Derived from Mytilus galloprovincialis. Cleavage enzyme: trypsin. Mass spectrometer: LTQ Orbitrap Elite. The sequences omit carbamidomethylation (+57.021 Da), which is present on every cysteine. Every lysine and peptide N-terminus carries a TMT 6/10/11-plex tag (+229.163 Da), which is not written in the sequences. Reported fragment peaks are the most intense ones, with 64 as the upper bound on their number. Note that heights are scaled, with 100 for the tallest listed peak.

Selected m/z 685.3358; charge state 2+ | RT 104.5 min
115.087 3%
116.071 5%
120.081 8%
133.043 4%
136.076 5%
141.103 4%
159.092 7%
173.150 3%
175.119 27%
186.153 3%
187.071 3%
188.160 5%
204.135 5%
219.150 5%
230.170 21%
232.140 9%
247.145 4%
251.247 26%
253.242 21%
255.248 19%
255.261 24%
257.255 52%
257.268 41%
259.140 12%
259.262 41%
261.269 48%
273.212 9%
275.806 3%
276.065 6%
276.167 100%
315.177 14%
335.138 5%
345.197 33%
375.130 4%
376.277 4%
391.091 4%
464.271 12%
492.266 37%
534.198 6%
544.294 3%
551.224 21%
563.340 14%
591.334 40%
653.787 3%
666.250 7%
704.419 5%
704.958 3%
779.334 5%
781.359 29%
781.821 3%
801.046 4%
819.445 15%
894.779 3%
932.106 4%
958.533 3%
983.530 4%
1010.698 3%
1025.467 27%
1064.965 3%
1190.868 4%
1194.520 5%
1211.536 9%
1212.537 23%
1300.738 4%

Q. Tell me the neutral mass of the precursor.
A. It comes to 1368.657 Da, via (m/z − 1.00728) × 2.

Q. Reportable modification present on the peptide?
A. Yes. Mods: deamidation on N7.

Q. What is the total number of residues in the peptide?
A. The peptide has 9 residues.

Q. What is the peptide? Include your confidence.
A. DFVIDCN[Deamidated]TR - high, 99%

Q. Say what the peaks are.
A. 175.119 is y1, 276.167 is y2, 551.224 is y4, 666.250 is y5, 779.334 is y6, 1025.467 is y8, 345.197 is b1, 492.266 is b2, 591.334 is b3, 704.419 is b4, 819.445 is b5, 259.140 is y2-17, 534.198 is y4-17, 464.271 is a2, 563.340 is a3, 219.150 is internal-FV-28, 247.145 is internal-FV, 276.065 is internal-DC, 391.091 is internal-DCN[Deamidated], 120.081 is Imm-F, 133.043 is Imm-C(cam), 230.170 is whole tag

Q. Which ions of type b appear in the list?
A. b1, b2, b3, b4 and b5.